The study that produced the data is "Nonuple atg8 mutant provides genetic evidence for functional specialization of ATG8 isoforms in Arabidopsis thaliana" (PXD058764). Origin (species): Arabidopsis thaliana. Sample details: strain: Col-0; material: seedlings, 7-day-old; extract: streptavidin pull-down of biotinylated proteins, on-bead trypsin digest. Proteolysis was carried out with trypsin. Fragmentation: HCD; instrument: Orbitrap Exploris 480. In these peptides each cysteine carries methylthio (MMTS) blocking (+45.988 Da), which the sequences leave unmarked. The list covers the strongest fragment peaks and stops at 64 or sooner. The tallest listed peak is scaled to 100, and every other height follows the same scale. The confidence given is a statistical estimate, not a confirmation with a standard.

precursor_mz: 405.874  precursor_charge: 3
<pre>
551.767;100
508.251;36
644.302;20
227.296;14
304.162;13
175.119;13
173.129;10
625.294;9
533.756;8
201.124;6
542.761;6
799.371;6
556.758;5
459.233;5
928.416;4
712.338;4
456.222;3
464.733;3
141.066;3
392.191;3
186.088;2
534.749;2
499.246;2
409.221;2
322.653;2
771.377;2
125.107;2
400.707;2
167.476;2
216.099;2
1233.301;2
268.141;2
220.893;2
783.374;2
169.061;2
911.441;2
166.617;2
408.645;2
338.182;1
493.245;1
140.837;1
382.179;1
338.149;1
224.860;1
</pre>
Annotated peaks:
175.119 y1
304.162 y2
644.302 y6
322.653 y6++
400.707 y7++
464.733 y8++
508.251 y9++
551.767 y10++
201.124 b2
783.374 y7-NH3
392.191 y7-NH3++
911.441 y8-NH3
456.222 y8-NH3++
499.246 y9-H2O++
542.761 y10-H2O++
173.129 a2
216.099 int SQ
459.233 int SSQR
First choice: LSSQRPGGEER
Certainty: 99%
Modified residues: none
Theoretical neutral mass: 1214.6004 Da
Intensity explained: 73%
Cleavages seen: 7 of 10
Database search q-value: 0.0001
Neutral mass: 1214.600 Da